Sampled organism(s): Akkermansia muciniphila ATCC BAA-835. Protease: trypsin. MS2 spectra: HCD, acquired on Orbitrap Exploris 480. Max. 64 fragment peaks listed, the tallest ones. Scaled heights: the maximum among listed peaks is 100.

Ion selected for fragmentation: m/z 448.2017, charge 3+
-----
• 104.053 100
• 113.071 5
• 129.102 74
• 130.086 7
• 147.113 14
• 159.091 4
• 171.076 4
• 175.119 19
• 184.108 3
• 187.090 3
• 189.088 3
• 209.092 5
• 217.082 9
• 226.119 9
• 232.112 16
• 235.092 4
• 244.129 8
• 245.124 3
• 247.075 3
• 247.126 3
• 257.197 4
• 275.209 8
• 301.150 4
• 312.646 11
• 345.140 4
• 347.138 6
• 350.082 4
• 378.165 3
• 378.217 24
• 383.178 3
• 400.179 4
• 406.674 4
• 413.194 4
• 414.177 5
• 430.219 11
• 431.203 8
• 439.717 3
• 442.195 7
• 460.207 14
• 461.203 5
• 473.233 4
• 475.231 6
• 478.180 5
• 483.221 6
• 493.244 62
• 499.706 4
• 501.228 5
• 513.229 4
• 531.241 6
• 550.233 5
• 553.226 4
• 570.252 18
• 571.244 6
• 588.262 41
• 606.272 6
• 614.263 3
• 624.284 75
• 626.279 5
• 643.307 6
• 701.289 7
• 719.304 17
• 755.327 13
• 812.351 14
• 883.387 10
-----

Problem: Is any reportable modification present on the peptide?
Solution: None.

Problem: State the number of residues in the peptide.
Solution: Peptide length = 12 residues.

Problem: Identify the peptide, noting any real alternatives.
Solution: DKTDAGMMDCKK
Match probability: 90%

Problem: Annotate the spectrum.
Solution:
147.113	y1+
275.209	y2+
378.217	y3+
493.244	y4+
247.126	y4++
624.284	y5+
312.646	y5++
755.327	y6+
378.165	y6++
812.351	y7+
406.674	y7++
883.387	y8+
442.195	y8++
499.706	y9++
550.233	y10++
244.129	b2+
460.207	b4+
531.241	b5+
588.262	b6+
719.304	b7+
129.102	y1-H2O+
130.086	y1-NH3+
257.197	y2-H2O+
475.231	y4-H2O+
606.272	y5-H2O+
226.119	b2-H2O+
513.229	b5-H2O+
570.252	b6-H2O+
571.244	b6-NH3+
701.289	b7-H2O+
189.088	internal TD-CO
217.082	internal TD
232.112	internal CK
247.075	internal MD
345.140	internal TDAG
347.138	internal DCK
350.082	internal MDC
478.180	internal MDCK
104.053	immonium M